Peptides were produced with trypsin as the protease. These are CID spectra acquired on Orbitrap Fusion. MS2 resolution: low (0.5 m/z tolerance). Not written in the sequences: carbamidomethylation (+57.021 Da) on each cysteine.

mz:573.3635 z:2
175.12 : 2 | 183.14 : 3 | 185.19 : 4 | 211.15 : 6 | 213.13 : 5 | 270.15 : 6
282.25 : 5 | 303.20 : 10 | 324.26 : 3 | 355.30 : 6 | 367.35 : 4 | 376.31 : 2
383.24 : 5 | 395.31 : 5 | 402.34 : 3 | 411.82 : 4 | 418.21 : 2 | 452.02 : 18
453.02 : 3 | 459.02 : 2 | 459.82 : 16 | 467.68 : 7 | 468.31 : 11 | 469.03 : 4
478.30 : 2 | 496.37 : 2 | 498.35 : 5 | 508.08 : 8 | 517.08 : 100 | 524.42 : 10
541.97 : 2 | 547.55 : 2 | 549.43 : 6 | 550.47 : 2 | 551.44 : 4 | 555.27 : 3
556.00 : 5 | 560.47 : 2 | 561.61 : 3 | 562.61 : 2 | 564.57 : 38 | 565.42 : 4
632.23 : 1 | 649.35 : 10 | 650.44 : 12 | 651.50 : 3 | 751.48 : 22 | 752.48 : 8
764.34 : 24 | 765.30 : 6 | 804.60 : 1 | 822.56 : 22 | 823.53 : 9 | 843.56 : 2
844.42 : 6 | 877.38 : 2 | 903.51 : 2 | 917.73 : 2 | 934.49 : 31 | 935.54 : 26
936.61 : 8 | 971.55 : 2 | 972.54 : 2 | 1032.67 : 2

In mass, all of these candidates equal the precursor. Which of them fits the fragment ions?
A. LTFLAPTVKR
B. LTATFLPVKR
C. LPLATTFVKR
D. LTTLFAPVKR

The answer is C. Count the b and y ions that match: 7 for A, 7 for B, 19 for C and 7 for D.

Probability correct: 0.99
Fragment assignments: 175.12 = y1, 183.14 = a2, 211.15 = b2, 303.20 = y2, 324.26 = b3, 367.35 = a4, 395.31 = b4, 402.34 = y3, 411.82 = y7^2, 468.31 = y8^2 or a5, 478.30 = b5-18, 496.37 = b5, 517.08 = y9^2, 549.43 = y4, 550.47 = y4 isotope, 564.57 = parent-18^2, 650.44 = y5, 651.50 = y5 isotope, 751.48 = y6, 752.48 = y6 isotope, 822.56 = y7, 823.53 = y7 isotope, 843.56 = b8, 917.73 = y8-18